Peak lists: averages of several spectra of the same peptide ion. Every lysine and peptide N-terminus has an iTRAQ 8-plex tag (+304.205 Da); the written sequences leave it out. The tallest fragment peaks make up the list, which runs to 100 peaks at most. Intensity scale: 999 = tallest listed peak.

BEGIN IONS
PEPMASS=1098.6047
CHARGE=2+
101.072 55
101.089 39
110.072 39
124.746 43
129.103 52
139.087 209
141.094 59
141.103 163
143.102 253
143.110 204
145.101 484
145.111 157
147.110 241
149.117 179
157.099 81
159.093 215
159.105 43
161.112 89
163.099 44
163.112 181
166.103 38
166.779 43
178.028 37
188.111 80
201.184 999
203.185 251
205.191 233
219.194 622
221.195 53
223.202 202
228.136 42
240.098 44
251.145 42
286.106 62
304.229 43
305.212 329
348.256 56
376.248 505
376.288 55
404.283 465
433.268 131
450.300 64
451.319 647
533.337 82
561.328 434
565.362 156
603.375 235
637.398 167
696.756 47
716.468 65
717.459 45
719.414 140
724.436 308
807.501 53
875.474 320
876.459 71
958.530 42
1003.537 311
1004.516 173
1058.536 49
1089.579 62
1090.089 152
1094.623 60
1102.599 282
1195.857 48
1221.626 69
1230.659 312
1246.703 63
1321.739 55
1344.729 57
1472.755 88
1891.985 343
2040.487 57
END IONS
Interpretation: AGQWQQVQLESWK
How sure: 99%
Modifications: only the fixed ones | Molecular formula: C86[13C]14H154N26[15N]2O27 | Theoretical neutral mass: 2195.1949 Da | Share of listed intensity explained: 37% | Bond coverage: 10 of 12 | Protein's organism: Escherichia coli | Order not fixed by the main ion series: W4-Q5, L9-E10
Matched peaks: 101.07 = imm. Q; 159.09 = imm. W; 305.21 = intact tag; 348.26 = a1; 376.25 = b1; 433.27 = b2; 451.32 = y1; 533.34 = a3; 561.33 = b3; 637.40 = y2; 724.44 = y3; 875.47 = b5; 1003.54 = b6; 1089.58 = prec-H2O 2+; 1090.09 = prec-NH3 2+; 1094.62 = y6; 1102.60 = b7; 1230.66 = b8; 1321.74 = y8; 1472.76 = b10

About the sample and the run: Source species: Escherichia coli. MS2 fragmentation method: HCD.